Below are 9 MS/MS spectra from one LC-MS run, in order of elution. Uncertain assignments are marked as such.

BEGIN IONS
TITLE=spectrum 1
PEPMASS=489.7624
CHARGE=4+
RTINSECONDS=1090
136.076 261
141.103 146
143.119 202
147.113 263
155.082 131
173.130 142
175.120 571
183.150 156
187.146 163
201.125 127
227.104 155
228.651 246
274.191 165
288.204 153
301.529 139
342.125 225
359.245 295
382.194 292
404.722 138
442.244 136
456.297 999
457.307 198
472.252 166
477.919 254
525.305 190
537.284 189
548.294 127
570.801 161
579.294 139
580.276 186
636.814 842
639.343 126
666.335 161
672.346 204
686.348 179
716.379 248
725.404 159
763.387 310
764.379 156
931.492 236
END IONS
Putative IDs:
#1 LWNTK(me)HHPEDVEPALR	uncertain
#2 LWNTKHHPE(me)DVEPALR	outside chance
#3 LWNTKHHPED(me)VEPALR	outside chance
These differ only in where the modification sits.
Explained peaks (first sequence): 456.297 is y4; 636.814 is b10++; 175.120 is y1; 763.387 is y13-NH3++; 359.245 is y3; 228.651 is y4++; 931.492 is b7; 686.348 is b11++; 227.104 is int(PE); 288.204 is y2; 579.294 is b9++

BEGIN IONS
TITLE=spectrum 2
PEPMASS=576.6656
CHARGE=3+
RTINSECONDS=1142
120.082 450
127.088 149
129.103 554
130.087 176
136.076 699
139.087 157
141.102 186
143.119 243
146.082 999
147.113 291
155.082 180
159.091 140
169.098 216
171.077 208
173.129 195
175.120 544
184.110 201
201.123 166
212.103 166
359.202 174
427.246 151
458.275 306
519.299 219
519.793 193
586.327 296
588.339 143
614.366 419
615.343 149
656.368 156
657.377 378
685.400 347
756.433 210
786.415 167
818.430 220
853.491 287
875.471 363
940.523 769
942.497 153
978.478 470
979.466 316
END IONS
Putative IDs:
#1 K(me)TTTLSGTAPAAGVVPSR	outside chance
Explained peaks: 175.120 is y1; 614.366 is y6; 875.471 is b9; 685.400 is y7; 458.275 is y4; 586.327 is b13++; 853.491 is y9; 756.433 is y8; 359.202 is y3; 427.246 is y9++

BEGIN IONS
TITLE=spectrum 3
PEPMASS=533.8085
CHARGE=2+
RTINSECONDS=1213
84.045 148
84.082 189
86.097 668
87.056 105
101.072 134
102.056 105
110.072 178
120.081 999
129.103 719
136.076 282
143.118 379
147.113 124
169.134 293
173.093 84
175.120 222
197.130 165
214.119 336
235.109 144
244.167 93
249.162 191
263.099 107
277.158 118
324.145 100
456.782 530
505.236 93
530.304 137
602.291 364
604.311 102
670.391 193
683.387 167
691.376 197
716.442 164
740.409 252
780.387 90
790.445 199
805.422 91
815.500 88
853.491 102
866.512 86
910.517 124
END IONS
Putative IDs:
#1 (cam)-VGLGPGASPVR	probable
Explained peaks: 129.103 is a1; 86.097 is Imm-L/I; 214.119 is b2; 740.409 is y8; 175.120 is y1; 683.387 is y7; 910.517 is y10; 853.491 is y9

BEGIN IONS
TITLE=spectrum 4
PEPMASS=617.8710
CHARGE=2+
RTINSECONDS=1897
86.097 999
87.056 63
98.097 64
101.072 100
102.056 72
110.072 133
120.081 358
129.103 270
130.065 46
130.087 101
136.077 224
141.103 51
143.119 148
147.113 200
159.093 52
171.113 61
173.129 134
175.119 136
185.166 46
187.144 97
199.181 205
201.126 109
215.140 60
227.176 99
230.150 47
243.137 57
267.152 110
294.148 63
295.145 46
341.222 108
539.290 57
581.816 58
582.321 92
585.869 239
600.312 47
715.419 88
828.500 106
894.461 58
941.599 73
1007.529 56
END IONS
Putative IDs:
#1 K(me)LSSWVLLM(ox)K	uncertain
Explained peaks: 86.097 is Imm-L/I; 129.103 is y1-H2O; 585.869 is precursor-CH4SO++; 147.113 is y1; 828.500 is b7; 130.087 is y1-NH3; 715.419 is b6; 941.599 is b8; 294.148 is y2; 159.093 is Imm-W; 230.150 is y2-CH4SO

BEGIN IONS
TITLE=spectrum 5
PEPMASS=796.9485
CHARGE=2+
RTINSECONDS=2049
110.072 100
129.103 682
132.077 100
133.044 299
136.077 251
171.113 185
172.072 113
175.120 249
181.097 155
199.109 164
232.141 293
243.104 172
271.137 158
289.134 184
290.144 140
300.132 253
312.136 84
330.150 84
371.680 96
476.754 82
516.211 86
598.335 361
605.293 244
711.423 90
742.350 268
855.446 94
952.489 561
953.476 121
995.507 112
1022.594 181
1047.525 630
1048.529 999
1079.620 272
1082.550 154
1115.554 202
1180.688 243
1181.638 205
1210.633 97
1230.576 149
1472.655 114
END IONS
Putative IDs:
#1 (cam)-GQGLTGPTLLPGTPAR	favoured
Explained peaks: 598.335 is y6; 1079.620 is y11; 300.132 is b3; 175.120 is y1; 1180.688 is y12; 1022.594 is y10; 243.104 is b2; 711.423 is y7

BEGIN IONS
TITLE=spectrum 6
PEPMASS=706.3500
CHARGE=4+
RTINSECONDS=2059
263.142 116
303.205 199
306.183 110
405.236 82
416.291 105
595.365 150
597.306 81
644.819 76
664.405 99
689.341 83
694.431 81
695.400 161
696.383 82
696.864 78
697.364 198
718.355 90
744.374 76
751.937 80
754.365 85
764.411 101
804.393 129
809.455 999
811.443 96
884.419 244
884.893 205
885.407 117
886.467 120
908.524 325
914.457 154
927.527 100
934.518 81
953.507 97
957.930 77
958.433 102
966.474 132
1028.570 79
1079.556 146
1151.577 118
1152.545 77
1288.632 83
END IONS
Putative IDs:
#1 LVRPEVDVM(ox)C(cam)TAFHDNEETFLK(fo)K	probable
Explained peaks: 809.455 is b7; 908.524 is b8; 884.419 is y14++; 884.893 is b15-H2O++; 303.205 is y2; 595.365 is b5; 804.393 is y13++; 1151.577 is y9; 885.407 is b15-NH3++; 416.291 is y3; 958.433 is y15++ isotope; 664.405 is y5; 718.355 is y11++; 1288.632 is y10; 405.236 is b7++; 694.431 is b6; 957.930 is y15++; 644.819 is y10++

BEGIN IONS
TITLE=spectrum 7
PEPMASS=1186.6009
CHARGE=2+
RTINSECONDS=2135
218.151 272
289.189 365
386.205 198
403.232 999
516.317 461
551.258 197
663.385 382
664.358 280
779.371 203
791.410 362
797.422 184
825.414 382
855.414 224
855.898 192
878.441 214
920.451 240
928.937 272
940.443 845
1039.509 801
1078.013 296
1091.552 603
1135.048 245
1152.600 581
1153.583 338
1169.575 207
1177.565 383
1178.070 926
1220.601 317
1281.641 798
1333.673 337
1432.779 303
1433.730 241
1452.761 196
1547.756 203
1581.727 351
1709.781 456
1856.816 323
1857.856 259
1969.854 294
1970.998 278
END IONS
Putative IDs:
#1 PNIQNPDPAVYQLRDSKSSDK	uncertain
Explained peaks: 1178.070 is precursor-NH3++; 1433.730 is b13-NH3; 779.371 is b7; 797.422 is y14++

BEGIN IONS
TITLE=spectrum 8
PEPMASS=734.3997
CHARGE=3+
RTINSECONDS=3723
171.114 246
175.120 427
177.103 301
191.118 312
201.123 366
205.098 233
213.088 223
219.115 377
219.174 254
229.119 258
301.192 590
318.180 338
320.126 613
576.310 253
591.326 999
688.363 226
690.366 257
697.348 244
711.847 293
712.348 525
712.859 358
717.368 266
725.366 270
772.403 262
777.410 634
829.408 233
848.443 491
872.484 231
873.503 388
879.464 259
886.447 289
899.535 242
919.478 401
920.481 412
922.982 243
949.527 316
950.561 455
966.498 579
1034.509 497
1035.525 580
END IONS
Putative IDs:
#1 GLVSSDELAK(me)DVTGAEALLE(me)R	outside chance
#2 GLVSSDE(me)LAKDVTGAEALLE(me)R	outside chance
#3 GLVSSD(me)ELAKDVTGAEALLE(me)R	outside chance
These differ only in where the modification sits.
Explained peaks (first sequence): 966.498 is y18++; 175.120 is y1; 318.180 is y2; 879.464 is y16++; 171.114 is b2; 922.982 is y17++; 829.408 is b17++; 872.484 is y8

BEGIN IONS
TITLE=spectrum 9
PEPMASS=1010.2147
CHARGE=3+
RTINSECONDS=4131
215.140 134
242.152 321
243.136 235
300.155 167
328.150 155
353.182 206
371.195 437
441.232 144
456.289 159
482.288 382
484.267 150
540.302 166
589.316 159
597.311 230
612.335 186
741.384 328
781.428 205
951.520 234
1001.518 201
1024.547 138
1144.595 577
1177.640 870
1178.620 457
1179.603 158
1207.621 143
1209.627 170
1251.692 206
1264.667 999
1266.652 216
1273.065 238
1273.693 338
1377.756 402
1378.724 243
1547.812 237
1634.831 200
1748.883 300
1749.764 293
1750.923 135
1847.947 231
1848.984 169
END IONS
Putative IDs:
#1 AGLELGAEPETIVNSGLISPEGLAIDH(cam)IR	uncertain
Explained peaks: 1264.667 is y11; 1177.640 is y10; 1144.595 is y21++; 371.195 is b4; 1377.756 is y12; 482.288 is y3; 741.384 is b8; 242.152 is b3; 243.136 is int(LE); 951.520 is y8; 597.311 is y4; 353.182 is b4-H2O; 781.428 is y6; 1634.831 is b17-NH3; 612.335 is b7; 300.155 is int(GLE); 540.302 is int(PETIV); 589.316 is y10++; 328.150 is int(PET); 215.140 is int(TI)

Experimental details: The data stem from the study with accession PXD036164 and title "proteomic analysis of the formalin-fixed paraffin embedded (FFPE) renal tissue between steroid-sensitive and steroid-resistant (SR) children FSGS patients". The sample was obtained from Homo sapiens. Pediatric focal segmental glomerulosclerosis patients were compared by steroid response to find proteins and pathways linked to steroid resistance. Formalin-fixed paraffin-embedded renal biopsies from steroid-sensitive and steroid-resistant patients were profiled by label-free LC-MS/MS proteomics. The sample: material: kidney biopsy, formalin-fixed paraffin-embedded; clinical group: focal segmental glomerulosclerosis (children). Enzyme: trypsin. How were the spectra acquired? On Q Exactive HF, using HCD.